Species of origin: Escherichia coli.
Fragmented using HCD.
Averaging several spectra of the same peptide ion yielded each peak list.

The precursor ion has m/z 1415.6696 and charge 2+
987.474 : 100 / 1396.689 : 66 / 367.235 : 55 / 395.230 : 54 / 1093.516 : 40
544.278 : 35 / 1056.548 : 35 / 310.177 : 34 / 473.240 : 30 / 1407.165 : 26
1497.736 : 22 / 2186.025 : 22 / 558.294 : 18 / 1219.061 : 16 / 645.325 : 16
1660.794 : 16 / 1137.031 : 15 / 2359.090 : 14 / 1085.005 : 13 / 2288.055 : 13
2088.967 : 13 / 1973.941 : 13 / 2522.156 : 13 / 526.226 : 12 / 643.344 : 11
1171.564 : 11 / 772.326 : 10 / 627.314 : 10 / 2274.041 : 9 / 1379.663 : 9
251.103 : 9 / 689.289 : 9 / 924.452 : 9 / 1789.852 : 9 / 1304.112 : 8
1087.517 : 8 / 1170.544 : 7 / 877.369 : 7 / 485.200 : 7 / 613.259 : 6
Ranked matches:
1. Q[Gln->pyro-Glu]IGIYSPN[Deamidated]GQQYTPQDREQVAYYK (prob. 99%)
Modified residues: cyclisation to pyroglutamate on Q1 and deamidation on N8; Monoisotopic mass: 2829.3246 Da; Share of listed intensity explained: 83%; Protein: Pyruvate dehydrogenase E1 component (aceE, P0AFG8)
Fragment annotation:
  251.103 internal-YS
  310.177 y2
  367.235 a4
  395.230 b4
  473.240 y3
  526.226 internal-PN[Deamidated]GQQ
  544.278 y4
  558.294 b5
  627.314 b6-H2O
  643.344 y5
  645.325 b6
  689.289 internal-PN[Deamidated]GQQY
  987.474 y16^2
  1056.548 y8
  1085.005 y18-NH3^2
  1093.516 y18^2
  1137.031 y19^2
  1170.544 b11
  1379.663 y11-NH3
  1396.689 y11
  1407.165 p-NH3^2
  1497.736 y12
  1660.794 y13
  1973.941 y16
  2088.967 y17
  2186.025 y18